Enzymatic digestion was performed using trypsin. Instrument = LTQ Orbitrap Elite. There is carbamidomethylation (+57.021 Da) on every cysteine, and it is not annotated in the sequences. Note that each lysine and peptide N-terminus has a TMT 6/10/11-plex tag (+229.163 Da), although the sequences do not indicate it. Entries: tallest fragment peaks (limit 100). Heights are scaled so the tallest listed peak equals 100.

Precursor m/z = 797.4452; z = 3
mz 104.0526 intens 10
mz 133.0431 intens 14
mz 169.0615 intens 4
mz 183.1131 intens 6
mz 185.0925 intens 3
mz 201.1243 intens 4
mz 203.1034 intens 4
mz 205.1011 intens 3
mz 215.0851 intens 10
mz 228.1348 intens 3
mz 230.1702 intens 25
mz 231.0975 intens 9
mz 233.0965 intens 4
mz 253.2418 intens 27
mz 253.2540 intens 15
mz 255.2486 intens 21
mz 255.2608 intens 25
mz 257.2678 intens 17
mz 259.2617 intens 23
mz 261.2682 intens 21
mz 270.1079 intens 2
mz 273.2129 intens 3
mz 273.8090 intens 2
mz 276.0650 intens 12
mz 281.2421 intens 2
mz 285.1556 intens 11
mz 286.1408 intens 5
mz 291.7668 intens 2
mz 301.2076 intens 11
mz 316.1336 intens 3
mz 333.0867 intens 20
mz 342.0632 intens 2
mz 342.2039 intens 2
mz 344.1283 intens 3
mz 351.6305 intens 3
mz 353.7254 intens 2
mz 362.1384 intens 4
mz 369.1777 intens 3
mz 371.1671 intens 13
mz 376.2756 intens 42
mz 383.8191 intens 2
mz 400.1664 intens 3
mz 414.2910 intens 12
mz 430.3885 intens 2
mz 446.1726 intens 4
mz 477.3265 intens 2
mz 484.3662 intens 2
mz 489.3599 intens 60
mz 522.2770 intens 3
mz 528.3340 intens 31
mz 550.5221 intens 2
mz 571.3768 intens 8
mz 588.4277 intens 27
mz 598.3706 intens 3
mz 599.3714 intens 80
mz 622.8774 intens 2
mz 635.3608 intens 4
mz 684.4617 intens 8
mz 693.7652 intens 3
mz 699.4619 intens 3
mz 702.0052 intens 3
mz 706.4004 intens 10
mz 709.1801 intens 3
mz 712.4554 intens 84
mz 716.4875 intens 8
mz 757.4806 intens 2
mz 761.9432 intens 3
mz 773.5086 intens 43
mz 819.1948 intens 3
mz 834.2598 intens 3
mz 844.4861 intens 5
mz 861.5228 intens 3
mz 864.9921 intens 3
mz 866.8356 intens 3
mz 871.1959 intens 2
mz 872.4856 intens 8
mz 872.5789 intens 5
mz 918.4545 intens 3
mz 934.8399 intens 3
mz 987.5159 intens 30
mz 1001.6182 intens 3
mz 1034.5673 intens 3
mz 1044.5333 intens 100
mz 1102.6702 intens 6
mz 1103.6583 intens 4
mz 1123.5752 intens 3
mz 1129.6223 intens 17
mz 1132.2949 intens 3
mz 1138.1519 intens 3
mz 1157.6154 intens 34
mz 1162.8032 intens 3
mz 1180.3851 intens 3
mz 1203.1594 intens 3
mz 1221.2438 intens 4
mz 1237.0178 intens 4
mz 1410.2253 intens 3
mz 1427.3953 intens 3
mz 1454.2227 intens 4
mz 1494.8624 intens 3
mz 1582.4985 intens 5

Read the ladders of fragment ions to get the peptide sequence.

For the precursor at m/z 797.4452 in charge state 3+, the neutral mass is 2389.314 Da.

y ladder, read from the C-terminal end, beginning with water plus a proton (19.018):
y1 376.2756: +357.2578 = K(+229.16)
y2 489.3599: +113.0843 = L/I
y3 588.4277: +99.0678 = V
y4 716.4875: +128.0598 = Q
y5 773.5086: +57.0211 = G
y6 872.5789: +99.0703 = V
y7 1001.6182: +129.0393 = E
y8 1102.6702: +101.0520 = T
From the last y ion to the intact peptide (MH+): 1287.65 = residues not identified by this step

The b series goes from the N-terminus, and its starting value is a proton (1.007):
b1 301.2076: +300.2003 = A with the terminal +229.16
b2 414.2910: +113.0834 = L/I
b3 528.3340: +114.0430 = N
b4 599.3714: +71.0374 = A
b5 712.4554: +113.0840 = L/I
b6 872.4856: +160.0302 = C(+57.02)
b7 987.5159: +115.0303 = D
b8 1044.5333: +57.0174 = G
b9 1157.6154: +113.0821 = L/I

Joining the ladders at b 1157.6154 and y 1102.6702: 131.04 = M

The peptide comes out as ALNALCDGLMTEVGQVLK, calculated mass 2389.311 Da. Note that the steps do not separate L from I.

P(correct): 0.99
Ion assignments: y(1) = 376.2756, y(2) = 489.3599, y(3) = 588.4277, y(4) = 716.4875, y(5) = 773.5086, y(6) = 872.5789, y(7) = 1001.6182, y(8) = 1102.6702, b(1) = 301.2076, b(2) = 414.2910, b(3) = 528.3340, b(4) = 599.3714, b(5) = 712.4554, b(6) = 872.4856, b(7) = 987.5159, b(8) = 1044.5333, b(9) = 1157.6154, y(4)-NH3 = 699.4619, a(1) = 273.2129, a(4) = 571.3768, a(5) = 684.4617, a(6) = 844.4861, a(9) = 1129.6223, int TE-CO = 203.1034, int MT-CO = 205.1011, int MT-H2O = 215.0851, int LN = 228.1348, int TE = 231.0975, int MT = 233.0965, int CD = 276.0650, int VGQ = 285.1556, int DGL = 286.1408, int CDG = 333.0867, int MTE-H2O = 344.1283, int MTE = 362.1384, int LCDG = 446.1726, immonium M = 104.0526, immonium C(cam) = 133.0431, cleaved tag = 230.1702